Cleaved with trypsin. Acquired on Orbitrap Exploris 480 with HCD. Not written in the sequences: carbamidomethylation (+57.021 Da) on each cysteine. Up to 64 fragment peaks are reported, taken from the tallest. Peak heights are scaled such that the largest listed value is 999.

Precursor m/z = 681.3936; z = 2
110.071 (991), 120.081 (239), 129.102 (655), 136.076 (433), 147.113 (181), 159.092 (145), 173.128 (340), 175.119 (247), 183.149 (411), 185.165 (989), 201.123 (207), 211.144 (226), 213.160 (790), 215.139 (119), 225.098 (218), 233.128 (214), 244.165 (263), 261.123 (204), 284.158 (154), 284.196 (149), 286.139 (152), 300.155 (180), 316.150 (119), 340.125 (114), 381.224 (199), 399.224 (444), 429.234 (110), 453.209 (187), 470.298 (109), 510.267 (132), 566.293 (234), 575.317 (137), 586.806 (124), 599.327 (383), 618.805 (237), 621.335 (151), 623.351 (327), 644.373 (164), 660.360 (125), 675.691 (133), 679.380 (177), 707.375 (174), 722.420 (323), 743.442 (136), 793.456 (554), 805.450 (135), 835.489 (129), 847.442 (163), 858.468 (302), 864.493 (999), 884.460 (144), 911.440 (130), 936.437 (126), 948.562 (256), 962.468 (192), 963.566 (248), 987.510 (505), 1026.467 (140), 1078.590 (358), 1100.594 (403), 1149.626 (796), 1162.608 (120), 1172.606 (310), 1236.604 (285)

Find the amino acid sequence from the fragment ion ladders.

Precursor (2+) at m/z 681.3936: neutral mass 1360.773 Da.

The y-ion series, read from the C-terminus, with a start of 19.018 (water plus a proton):
y1 147.113: +128.095 = K
y2 244.165: +97.052 = P
y3 381.224: +137.059 = H
y4 510.267: +129.043 = E
y5 623.351: +113.084 = L/I
y6 722.420: +99.069 = V
y7 793.456: +71.036 = A
y8 864.493: +71.037 = A
y9 963.566: +99.073 = V
y10 1078.590: +115.024 = D
y11 1149.626: +71.036 = A
Mass difference, last y ion to MH+: 212.15 = tentatively L/I + V, order unknown

b series (read from the N-terminus; start 1.007, a proton):
b2 213.160: +212.153 = tentatively L/I + V, order unknown
b3 284.196: +71.036 = A
b4 399.224: +115.028 = D

Sequence with mass gaps: [212.153 Da]ADVAAVLEHPK. Leu and Ile weigh the same, so both are written L.

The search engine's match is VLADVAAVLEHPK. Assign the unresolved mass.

- VL: calculated 212.152, observed 212.153
The whole peptide comes to 1360.771 Da, against 1360.773 measured.

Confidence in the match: 99%
Assigned peaks:
ion	m/z
immonium H	110.07
y1-H2O	129.10
y1	147.11
a2	185.17
b2	213.16
y2	244.17
b3	284.20
ADV internal	286.14
LAD internal	300.16
y3	381.22
b4	399.22
y4	510.27
y11++	575.32
y5	623.35
y6	722.42
y7	793.46
y8	864.49
y9	963.57
y10	1078.59
y11	1149.63
Probably co-isolated: HSDIILKPLDGM(ox)GGASIFR, 3+, precursor 681.69. Ions: y1 175.12, b2 225.10, b3 340.13, b4 453.21, b5 566.29, b6 679.38, y9 911.44, y10 1026.47, y12 1236.60